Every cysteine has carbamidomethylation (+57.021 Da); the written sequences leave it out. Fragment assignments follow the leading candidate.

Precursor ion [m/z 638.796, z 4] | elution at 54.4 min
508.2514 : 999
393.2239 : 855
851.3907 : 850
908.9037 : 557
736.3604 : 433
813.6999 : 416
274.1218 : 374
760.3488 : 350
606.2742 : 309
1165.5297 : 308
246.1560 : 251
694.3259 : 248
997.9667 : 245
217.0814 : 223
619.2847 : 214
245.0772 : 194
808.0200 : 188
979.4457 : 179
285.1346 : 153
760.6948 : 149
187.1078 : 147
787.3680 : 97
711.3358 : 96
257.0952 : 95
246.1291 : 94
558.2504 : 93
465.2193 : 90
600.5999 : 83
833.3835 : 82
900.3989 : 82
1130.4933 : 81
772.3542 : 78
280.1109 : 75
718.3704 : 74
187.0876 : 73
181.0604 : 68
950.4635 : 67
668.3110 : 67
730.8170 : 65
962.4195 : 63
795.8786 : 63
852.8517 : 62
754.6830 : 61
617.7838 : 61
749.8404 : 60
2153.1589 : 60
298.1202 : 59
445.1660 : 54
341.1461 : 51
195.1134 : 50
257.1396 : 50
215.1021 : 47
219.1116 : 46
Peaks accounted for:
* 187.1078 = int(DV-28)
* 215.1021 = int(DV)
* 217.0814 = int(ES)
* 219.1116 = int(FA)
* 245.0772 = int(ED)
* 246.1291 = a(2)
* 246.1560 = y(2)
* 257.1396 = int(FH-28)
* 274.1218 = b(2)
* 285.1346 = int(FH)
* 393.2239 = y(3)
* 445.1660 = int(CFH)
* 465.2193 = b(6)^2+
* 508.2514 = y(4)
* 558.2504 = b(4)
* 606.2742 = b(13)^3+
* 619.2847 = y(5)-18
* 694.3259 = b(10)^2+
* 711.3358 = y(16)^3+
* 736.3604 = y(6)
* 760.3488 = y(17)^3+
* 787.3680 = b(11)^2+
* 813.6999 = y(18)^3+
* 833.3835 = y(7)-18
* 851.3907 = y(7)
* 900.3989 = b(13)-17^2+
* 908.9037 = b(13)^2+
* 962.4195 = y(8)-17
* 979.4457 = y(8)
* 997.9667 = y(15)^2+
* 1130.4933 = b(8)
* 1165.5297 = y(9)
Interpretation: LCFHK(gg)ESNKEWQDVEDFAR (prob. 90%); else LCFHKESNK(gg)EWQDVEDFAR (prob. 10%)
Backbone bonds with an ion: 13 of 18; Taxon: Mus musculus; Residues the ladder does not order: K5-E6, S7-N8, K9-E10, V14-E15, A18-R19

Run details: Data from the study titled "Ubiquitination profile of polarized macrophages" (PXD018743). Sampled organism(s): Mus musculus. Conditions of this sample: material: macrophages; treatment: interleukin-4; extract: K-ε-GG ubiquitin remnant peptide enrichment. Cleavage enzyme: trypsin. Data were collected with HCD fragmentation on Q Exactive.